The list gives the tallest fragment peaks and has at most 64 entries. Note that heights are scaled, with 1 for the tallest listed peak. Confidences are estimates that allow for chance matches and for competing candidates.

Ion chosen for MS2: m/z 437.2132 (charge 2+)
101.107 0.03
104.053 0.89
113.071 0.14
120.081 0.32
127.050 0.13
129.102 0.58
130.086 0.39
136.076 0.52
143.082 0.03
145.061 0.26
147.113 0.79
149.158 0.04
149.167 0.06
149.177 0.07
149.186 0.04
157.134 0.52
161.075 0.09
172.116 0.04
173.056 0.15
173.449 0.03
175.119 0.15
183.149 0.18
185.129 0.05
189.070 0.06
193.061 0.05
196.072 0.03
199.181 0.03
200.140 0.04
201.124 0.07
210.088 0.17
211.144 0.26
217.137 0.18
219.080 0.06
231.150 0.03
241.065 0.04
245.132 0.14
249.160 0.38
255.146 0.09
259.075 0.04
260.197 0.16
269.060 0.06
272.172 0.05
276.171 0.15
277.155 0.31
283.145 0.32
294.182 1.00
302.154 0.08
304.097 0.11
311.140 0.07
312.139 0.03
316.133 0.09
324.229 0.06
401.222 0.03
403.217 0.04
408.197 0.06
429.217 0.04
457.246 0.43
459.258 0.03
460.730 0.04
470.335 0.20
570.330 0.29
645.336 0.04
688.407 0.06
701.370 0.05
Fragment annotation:
immonium K 101.107
immonium M 104.053
immonium F 120.081
y1-H2O 129.102
y1-NH3 130.086
immonium Y 136.076
a2 145.061
y1 147.113
int GM-CO 161.075
b2 173.056
int GM 189.070
int ML-CO 217.137
int ML 245.132
y2-H2O 276.171
y2-NH3 277.155
int YF-CO 283.145
y2 294.182
int GML 302.154
b3 304.097
int YF 311.140
int MLY 408.197
y3 457.246
y4 570.330
y5 701.370
Peptide: DGMLYFK (confidence 99%)
Molecular formula: C41H60N8O11S | Theoretical neutral mass: 872.4102 Da | Precursor error: +1.9 ppm | Explained intensity: 66% | Bonds covered: 5 of 6 | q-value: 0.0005 | Protein: Bifunctional glycosyltransferase/methyltransferase (trmB, Q8R6G8) | Protein's organism: Fusobacterium nucleatum

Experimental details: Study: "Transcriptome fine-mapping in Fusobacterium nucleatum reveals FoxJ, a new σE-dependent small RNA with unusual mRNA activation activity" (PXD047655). The biological material was derived from Fusobacterium nucleatum subsp. nucleatum ATCC 23726. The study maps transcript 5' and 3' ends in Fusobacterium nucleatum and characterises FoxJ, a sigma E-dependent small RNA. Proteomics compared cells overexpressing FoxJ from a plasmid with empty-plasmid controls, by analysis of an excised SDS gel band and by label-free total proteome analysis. Sample conditions: strain: ATCC 23726; material: cells; genome: NZ_CP028109.1. The digestion used trypsin. Recorded with HCD fragmentation (instrument: Orbitrap Fusion).